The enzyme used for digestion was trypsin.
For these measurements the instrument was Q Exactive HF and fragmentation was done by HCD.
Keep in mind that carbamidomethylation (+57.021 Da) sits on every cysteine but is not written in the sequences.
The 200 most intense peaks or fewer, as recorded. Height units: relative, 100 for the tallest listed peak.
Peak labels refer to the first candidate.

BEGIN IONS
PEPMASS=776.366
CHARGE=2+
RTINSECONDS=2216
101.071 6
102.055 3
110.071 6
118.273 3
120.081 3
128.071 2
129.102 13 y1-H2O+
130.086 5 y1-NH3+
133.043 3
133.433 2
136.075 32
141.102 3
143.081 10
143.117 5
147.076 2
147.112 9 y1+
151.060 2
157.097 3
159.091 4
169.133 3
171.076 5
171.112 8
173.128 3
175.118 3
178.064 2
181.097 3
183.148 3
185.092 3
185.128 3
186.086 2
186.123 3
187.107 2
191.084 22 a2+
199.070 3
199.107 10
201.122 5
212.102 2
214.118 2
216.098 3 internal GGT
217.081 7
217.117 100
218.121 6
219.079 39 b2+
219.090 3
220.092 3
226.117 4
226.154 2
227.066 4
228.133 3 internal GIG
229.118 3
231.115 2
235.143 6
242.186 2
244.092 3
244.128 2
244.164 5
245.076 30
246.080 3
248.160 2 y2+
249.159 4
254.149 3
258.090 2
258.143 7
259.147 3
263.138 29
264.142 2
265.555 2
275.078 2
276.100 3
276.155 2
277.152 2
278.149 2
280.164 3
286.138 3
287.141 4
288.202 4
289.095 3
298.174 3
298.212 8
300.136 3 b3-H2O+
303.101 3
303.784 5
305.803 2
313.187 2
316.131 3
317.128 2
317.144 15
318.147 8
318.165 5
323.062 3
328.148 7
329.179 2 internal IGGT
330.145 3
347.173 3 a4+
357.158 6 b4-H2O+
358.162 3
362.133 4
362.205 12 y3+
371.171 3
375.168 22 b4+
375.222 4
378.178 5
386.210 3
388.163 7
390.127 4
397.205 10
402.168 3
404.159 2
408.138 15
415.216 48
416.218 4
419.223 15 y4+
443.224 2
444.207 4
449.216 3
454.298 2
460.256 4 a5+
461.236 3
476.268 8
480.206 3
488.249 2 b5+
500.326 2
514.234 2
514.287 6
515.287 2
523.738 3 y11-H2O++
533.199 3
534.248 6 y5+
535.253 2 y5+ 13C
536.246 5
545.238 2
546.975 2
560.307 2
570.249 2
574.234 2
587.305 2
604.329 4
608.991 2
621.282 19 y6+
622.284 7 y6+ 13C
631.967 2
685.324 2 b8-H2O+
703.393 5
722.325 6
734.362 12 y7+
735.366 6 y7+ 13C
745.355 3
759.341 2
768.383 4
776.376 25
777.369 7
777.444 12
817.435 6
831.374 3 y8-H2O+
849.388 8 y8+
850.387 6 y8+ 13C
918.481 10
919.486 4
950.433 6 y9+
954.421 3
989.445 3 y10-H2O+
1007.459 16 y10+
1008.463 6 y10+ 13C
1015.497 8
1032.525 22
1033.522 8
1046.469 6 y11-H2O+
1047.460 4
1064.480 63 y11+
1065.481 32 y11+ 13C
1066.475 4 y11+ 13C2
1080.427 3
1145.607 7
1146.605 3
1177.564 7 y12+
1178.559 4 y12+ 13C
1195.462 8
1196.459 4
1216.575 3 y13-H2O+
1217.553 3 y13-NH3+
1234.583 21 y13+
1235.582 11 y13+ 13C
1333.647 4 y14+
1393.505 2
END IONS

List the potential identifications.
SMVGIGGTDISDGNTK
Confidence in the match: very high